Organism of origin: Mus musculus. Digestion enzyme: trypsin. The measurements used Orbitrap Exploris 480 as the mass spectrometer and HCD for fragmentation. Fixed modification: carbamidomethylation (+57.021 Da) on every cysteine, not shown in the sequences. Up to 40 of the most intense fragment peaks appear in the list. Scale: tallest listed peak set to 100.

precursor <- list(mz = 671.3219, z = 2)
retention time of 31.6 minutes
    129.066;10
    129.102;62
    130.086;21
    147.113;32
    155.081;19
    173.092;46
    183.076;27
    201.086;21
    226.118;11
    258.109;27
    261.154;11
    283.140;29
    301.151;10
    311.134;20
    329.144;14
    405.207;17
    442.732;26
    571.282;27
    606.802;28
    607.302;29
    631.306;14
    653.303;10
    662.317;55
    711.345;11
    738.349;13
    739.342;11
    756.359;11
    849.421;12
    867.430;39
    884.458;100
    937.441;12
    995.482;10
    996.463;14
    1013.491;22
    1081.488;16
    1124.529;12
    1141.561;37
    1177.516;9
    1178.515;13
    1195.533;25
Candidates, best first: {"EAGAEPRPESGNK": 0.99}
Mods: none | Intensity explained: 88% | Backbone bonds with an ion: 9 of 12 | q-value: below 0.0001 | Taxon: Mus musculus | Measured neutral mass: 1340.629 Da
Marked peaks:
129.07,internal AG
129.10,y1-H2O+
130.09,y1-NH3+
147.11,y1+
173.09,a2+
183.08,b2-H2O+
201.09,b2+
258.11,b3+
261.15,y2+
301.15,y3-NH3+
311.13,b4-H2O+
329.14,b4+
405.21,y4+
442.73,y8++
571.28,y11++
606.80,y12++
607.30,y12++ M+1
631.31,y6+
662.32,parent-H2O++
711.35,b7+
867.43,y8-NH3+
884.46,y8+
937.44,b9+
995.48,y9-H2O+
996.46,y9-NH3+
1013.49,y9+
1081.49,b11+
1124.53,y11-NH3+
1141.56,y11+
1177.52,b12-H2O+
1178.52,b12-NH3+
1195.53,b12+